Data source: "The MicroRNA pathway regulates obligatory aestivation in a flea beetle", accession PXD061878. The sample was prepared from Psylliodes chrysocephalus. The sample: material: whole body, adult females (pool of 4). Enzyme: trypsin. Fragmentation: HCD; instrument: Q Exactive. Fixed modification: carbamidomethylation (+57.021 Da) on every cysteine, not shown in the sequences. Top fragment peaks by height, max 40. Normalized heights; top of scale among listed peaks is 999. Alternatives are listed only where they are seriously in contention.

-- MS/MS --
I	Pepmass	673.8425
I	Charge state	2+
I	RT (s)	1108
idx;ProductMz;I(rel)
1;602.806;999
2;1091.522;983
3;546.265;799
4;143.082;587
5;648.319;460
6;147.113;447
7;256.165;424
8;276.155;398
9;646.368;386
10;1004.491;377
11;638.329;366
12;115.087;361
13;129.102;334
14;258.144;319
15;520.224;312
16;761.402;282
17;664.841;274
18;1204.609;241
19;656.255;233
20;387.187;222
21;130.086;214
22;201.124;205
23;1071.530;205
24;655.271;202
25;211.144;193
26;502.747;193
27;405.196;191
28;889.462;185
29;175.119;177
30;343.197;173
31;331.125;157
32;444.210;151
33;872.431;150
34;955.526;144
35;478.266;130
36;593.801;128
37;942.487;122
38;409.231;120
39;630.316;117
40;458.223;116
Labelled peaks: 147.113 is y1 +K, 276.155 is y2 +E, 405.196 is y3 +E, 520.224 is y4 +D, 648.319 is y5 +K, 761.402 is y6 +I, 889.462 is y7 +Q, 1004.491 is y8 +D, 502.747 is y8++, 1091.522 is y9 +S, 546.265 is y9++, 1204.609 is y10 +L, 602.806 is y10++, 638.329 is y11++ +A, 143.082 is b2 +AA, 256.165 is b3 +L, 343.197 is b4 +S, 458.223 is b5 +D, 942.487 is b9, 1071.530 is b10 +E, 129.102 is y1-H2O, 130.086 is y1-NH3, 258.144 is y2-H2O, 387.187 is y3-H2O, 872.431 is y7-NH3, 593.801 is y10-H2O++, 115.087 is a2, 664.841 is p-H2O++, 201.124 is int(LS), 331.125 is int(SDQ), 444.210 is int(LSDQ)
ID: AALSDQIKDEEK
Reliability: 99%
Modified residues: none; Monoisotopic mass: 1345.6725 Da; Intensity explained: 86%; Bonds covered: 11 of 11; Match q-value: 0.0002; Protein match: ATP synthase subunit b (PSYICH_LOCUS5346, A0A9P0CQM4); Organism: Psylliodes chrysocephalus; Order not shown by the fragments: none